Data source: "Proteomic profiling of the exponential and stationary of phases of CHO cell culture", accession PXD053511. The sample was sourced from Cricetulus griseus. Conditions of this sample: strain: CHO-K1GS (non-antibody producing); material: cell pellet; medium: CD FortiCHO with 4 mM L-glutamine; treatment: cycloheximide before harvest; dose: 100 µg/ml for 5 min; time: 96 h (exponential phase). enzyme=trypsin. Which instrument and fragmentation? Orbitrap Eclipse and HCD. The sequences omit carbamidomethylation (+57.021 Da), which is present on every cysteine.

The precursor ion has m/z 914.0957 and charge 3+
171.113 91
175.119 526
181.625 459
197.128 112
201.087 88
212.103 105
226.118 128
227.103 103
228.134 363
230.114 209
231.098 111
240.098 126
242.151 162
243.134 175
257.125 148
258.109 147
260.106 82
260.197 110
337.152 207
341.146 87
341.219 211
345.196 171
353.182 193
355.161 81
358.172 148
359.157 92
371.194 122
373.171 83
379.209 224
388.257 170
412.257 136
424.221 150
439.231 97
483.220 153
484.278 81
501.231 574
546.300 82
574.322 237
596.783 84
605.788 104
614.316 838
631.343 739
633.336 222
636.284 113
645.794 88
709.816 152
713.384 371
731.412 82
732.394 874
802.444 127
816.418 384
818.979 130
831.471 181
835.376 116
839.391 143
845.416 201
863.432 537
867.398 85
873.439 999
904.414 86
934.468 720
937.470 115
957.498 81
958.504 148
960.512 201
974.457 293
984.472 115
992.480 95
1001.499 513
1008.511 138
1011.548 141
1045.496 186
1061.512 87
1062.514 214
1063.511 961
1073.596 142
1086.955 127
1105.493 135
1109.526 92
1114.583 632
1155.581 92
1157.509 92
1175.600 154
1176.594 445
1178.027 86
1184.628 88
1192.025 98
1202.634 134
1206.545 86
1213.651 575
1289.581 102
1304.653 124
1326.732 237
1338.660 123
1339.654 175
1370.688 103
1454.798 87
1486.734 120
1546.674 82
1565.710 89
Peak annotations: y2 260.197, y3 388.257, y5 574.322, y6 631.343, y7 732.394, y8 863.432, y9 934.468, y10 1063.511, y11 1176.594, y12 1304.653, b3 260.106, b8 845.416, b9 974.457, b10 1105.493, b11 1206.545, y6-NH3 614.316, y10-H2O 1045.496, b12-H2O 1289.581, b14-H2O 1546.674, internal-AGI 242.151, internal-TEQ-H2O 341.146, internal-EQL-H2O 353.182, internal-TEQ 359.157, internal-EQL 371.194
Rank 1: MAGIEITEEMTTEQLEAMTGGEQLK (99%)
Modifications: none; Formula: C113H190N28O44S3; Backbone bonds with an ion: 15 of 24; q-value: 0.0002; Taxon: Cricetulus griseus; Measured neutral mass: 2739.265 Da; Stretches of unproven order: M1-G3, I4-E8, T12-E13, G21-E22, L24-K25